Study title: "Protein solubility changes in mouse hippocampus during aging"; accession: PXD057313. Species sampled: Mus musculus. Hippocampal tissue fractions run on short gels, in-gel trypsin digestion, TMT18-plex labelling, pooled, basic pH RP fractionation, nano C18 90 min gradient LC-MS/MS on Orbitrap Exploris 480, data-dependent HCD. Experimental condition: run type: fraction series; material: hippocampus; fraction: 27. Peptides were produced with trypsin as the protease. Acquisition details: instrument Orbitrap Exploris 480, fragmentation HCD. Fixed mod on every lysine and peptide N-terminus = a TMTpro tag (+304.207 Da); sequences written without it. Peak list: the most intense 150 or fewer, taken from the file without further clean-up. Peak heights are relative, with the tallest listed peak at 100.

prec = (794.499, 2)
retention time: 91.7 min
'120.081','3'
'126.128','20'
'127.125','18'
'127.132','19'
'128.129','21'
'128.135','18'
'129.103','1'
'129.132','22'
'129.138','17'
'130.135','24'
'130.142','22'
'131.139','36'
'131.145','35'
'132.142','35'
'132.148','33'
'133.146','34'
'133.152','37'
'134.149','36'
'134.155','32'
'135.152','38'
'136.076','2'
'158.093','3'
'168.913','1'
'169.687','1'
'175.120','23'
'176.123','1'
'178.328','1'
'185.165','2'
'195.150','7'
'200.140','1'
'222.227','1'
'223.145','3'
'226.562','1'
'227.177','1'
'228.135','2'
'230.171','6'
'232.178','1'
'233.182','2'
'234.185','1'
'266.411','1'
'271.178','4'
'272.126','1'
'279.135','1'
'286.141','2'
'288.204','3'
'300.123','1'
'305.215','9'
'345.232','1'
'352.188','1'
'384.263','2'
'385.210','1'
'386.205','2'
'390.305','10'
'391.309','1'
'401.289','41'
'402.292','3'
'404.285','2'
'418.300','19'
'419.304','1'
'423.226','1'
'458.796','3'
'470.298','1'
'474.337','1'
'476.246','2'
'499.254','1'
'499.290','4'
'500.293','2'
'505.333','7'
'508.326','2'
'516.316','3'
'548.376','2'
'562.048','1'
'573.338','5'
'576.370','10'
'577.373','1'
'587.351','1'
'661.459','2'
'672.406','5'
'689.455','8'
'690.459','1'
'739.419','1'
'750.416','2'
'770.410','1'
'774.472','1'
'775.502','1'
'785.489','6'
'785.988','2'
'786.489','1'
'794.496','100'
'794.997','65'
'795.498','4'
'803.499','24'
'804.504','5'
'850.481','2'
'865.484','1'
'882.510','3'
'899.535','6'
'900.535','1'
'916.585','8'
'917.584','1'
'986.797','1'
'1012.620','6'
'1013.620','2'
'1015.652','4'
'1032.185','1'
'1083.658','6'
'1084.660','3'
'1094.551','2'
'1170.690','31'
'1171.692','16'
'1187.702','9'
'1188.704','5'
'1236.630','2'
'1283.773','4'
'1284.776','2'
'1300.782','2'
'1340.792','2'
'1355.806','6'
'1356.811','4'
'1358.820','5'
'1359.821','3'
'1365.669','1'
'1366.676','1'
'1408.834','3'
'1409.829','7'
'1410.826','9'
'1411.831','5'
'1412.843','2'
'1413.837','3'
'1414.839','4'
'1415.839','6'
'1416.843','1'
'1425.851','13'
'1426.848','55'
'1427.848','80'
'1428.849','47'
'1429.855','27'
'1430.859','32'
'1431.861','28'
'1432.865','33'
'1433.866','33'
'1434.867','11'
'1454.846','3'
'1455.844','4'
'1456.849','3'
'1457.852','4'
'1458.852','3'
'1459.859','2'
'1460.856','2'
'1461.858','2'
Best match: ISALNIVGDLLR (confidence 99%)
Modifications: only the fixed ones
Formula: C65[13C]7H127N17[15N]2O20
Calculated mass: 1586.9680 Da
Matched intensity: 66%
Bonds covered: 11 of 11
Fragment annotation: y1 = 175.120, y2 = 288.204, y3 = 401.289, y4 = 516.316, y5 = 573.338, y6 = 672.406, y7 = 785.489, y8 = 899.535, y9 = 1012.620, y10 = 1083.658, y11 = 1170.690, b1 = 418.300, b2 = 505.333, b3 = 576.370, b4 = 689.455, b5 = 803.499, b6 = 916.585, b7 = 1015.652, b9 = 1187.702, b10 = 1300.782, y1-NH3 = 158.093, y2-NH3 = 271.178, y3-NH3 = 384.263, y4-NH3 = 499.290, y8-NH3 = 882.510, a1 = 390.305, a3 = 548.376, a4 = 661.459, a5 = 775.502, p(2+) = 794.496, int LN-CO = 200.140, int LL = 227.177, int LN = 228.135, int VGD = 272.126, int GDL = 286.141, int IVGD = 385.210, int SALN = 386.205, cleaved tag = 305.215, tag reporter = 126.128, tag reporter = 127.125, tag reporter = 127.132, tag reporter = 128.129, tag reporter = 128.135, tag reporter = 129.132, tag reporter = 129.138, tag reporter = 130.135, tag reporter = 130.142, tag reporter = 131.139, tag reporter = 131.145, tag reporter = 132.142, tag reporter = 132.148, tag reporter = 133.146, tag reporter = 133.152, tag reporter = 134.149, tag reporter = 134.155, tag reporter = 135.152, y1 iso1 = 176.123, a1 iso1 = 391.309, y3 iso1 = 402.292, b1 iso1 = 419.304, y4-NH3 iso1 = 500.293, b3 iso1 = 577.373, b4 iso1 = 690.459, y7 iso1 = 786.489, p(2+) iso1 = 794.997, p(2+) iso2 = 795.498, b5 iso1 = 804.504, y8 iso1 = 900.535, b6 iso1 = 917.584, y9 iso1 = 1013.620, y10 iso1 = 1084.660, y11 iso1 = 1171.692, b9 iso1 = 1188.704